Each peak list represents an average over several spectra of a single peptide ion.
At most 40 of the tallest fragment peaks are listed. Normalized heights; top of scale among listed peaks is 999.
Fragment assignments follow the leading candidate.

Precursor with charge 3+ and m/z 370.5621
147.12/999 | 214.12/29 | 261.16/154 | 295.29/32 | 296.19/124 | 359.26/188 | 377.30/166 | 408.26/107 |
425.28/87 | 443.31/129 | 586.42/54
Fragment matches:
- 147.12: y1
- 359.26: b3-H2O
- 377.30: b3
- 586.42: b5-H2O
Matches:
- KFTQVVFLK (probable)
Modified residues: none | Formula: C55H88N12O12 | Calculated mass: 1108.6645 Da | Backbone bonds with an ion: 2 of 8 | Stretches of unproven order: K1-T3, Q4-L8

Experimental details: The material is from Zea mays. Method used for fragmentation: HCD. Fragments were measured at unit resolution, so match them within 0.5 m/z.